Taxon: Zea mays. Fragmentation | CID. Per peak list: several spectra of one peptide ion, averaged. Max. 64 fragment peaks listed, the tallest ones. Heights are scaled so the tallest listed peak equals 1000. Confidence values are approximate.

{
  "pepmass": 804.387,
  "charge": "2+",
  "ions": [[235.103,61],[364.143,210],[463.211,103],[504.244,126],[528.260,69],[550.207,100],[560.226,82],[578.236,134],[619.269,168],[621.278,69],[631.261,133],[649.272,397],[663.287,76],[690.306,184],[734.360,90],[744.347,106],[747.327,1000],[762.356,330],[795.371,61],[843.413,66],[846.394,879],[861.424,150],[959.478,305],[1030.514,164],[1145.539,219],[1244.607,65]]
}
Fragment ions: 504.244: y5+, 619.269: y6+ +D, 690.306: y7+ +A, 747.327: y8+ +G, 846.394: y9+ +V, 959.478: y10+ +I, 1030.514: y11+ +A, 1145.539: y12+ +D, 1244.607: y13+ +V, 235.103: b2+ +SF, 364.143: b3+ +E, 463.211: b4+ +V, 578.236: b5+ +D, 649.272: b6+ +A, 762.356: b7+ +I, 861.424: b8+ +V, 560.226: b5-H2O+, 631.261: b6-H2O+, 744.347: b7-H2O+, 843.413: b8-H2O+, 621.278: a6+, 734.360: a7+, 795.371: parent-H2O++
Interpretation: SFEVDAIVGADGANSR [99%]
Modifications: none; Chemical formula: C67H106N20O26; Bond coverage: 10 of 15; Residues the ladder does not order: S1-F2, G12-R16